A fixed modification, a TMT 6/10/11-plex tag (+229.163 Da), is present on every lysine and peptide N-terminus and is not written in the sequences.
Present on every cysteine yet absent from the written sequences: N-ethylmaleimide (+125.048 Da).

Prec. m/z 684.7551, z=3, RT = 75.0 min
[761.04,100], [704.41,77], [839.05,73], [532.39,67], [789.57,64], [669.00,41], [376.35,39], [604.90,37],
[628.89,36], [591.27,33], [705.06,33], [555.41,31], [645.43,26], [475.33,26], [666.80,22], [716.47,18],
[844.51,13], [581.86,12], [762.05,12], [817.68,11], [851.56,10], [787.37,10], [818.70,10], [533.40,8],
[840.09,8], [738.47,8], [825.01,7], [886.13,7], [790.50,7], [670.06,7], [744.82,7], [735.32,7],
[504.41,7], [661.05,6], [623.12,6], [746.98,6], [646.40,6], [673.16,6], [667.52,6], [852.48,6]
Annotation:
376.35	y1
475.33	y2
532.39	y3
533.40	y3 iso1
555.41	b9++
604.90	b10++
645.43	y4
646.40	y4 iso1
669.00	b11++
704.41	b12++
716.47	y5
735.32	b5
761.04	b13++
789.57	b14++
825.01	y14-H2O++
839.05	b15++
844.51	y6
Plausible peptides:
* GVIVHTMAAVQALGVK, 99%
Mods: only the fixed ones
Chemical formula: C87[13C]8H164N22[15N]2O23S
Mass error: +5.0 ppm
Intensity explained: 70%
Cleavages seen: 8 of 15
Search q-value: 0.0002
Source protein: Fatty acid CoA ligase Acsl3 (Acsl3, Q9CZW4)
Position in protein: 250-265

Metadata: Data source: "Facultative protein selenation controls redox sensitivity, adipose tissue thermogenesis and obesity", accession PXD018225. The sample analysed here came from Mus musculus. The digesting enzyme was trypsin. These are CID spectra acquired on LTQ Orbitrap Velos. Expect fragment mass errors of up to 0.5 m/z.